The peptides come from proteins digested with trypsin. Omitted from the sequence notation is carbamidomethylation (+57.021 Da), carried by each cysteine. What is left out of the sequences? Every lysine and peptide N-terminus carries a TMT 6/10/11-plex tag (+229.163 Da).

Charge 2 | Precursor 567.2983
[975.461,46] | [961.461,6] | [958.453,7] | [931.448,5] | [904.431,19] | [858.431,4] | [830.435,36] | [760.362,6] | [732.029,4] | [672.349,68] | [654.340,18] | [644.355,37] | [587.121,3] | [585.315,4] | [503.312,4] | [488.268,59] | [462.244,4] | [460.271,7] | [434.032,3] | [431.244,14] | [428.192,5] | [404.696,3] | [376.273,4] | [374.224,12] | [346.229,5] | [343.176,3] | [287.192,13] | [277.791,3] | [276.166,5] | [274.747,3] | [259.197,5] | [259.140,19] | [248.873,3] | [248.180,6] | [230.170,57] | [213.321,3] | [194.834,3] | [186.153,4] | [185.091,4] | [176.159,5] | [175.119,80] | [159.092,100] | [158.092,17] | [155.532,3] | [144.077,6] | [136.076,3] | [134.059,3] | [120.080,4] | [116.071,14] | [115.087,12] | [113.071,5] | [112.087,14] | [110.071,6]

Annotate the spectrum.
imm(W) 159.092, y(1) 175.119, b(6) 672.349, b(4) 488.268, cleaved tag 230.170, a(6) 644.355, a(7) 830.435, y(2)-NH3 259.140, b(6)-H2O 654.340, y(1)-NH3 158.092, imm(R-NH3) 112.087, b(3) 431.244, b(1) 287.192, b(2) 374.224, a(4) 460.271, y(2) 276.166, GPSW internal 428.192, a(2) 346.229, a(1) 259.197, b(5) 585.315, PS internal 185.091, y(3) 462.244, b(7) 858.431, y(6)-H2O²⁺ 343.176

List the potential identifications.
GSGGPSWTR (confidence 0.99)

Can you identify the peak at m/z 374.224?
The peak at m/z 374.224 is b(2): the first 2 residues (GS), charge 1+.